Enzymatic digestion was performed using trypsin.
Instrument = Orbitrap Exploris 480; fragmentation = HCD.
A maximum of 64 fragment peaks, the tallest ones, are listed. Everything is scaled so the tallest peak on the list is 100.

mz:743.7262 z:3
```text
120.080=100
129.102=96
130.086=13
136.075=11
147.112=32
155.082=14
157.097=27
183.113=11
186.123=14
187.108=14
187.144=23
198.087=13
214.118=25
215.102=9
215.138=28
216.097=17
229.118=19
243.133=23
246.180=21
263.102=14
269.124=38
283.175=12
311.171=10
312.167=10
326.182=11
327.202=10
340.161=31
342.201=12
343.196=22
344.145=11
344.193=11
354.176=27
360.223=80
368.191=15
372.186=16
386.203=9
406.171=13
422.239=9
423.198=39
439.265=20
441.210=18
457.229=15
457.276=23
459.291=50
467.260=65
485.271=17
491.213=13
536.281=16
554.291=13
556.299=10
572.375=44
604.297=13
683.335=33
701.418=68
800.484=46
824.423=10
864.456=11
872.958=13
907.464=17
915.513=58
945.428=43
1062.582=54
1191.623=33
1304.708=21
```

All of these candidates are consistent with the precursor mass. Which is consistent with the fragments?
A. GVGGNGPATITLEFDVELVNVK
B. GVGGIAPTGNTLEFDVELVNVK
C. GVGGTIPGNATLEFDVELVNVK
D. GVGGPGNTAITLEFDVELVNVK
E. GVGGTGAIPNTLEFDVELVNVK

The answer is C. Looking at matched b and y ions, we get 14 for A, 14 for B, 17 for C, 15 for D and 15 for E.

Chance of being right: 99%
Explained peaks: 120.080 (immonium F); 129.102 (a2); 130.086 (y1-NH3); 147.112 (y1); 155.082 (internal PG); 157.097 (b2); 186.123 (a3); 187.108 (internal DV-CO); 187.144 (internal TI-CO); 198.087 (internal GGT-H2O); 214.118 (b3); 215.102 (internal DV); 215.138 (internal TI); 216.097 (internal GGT); 229.118 (internal VE); 243.133 (internal LE); 246.180 (y2); 263.102 (internal FD); 269.124 (internal PGN); 327.202 (internal LVN); 340.161 (internal PGNA); 342.201 (internal VEL); 343.196 (y3-NH3); 344.145 (internal DVE); 344.193 (a5); 354.176 (b5-H2O); 360.223 (y3); 372.186 (b5); 441.210 (internal PGNAT); 457.229 (internal DVEL); 457.276 (a6); 459.291 (y4); 467.260 (b6-H2O); 485.271 (b6); 491.213 (internal EFDV); 554.291 (internal PGNATL); 572.375 (y5); 701.418 (y6); 800.484 (y7); 824.423 (b10); 872.958 (y16++); 907.464 (b11-H2O); 915.513 (y8); 1062.582 (y9); 1191.623 (y10); 1304.708 (y11)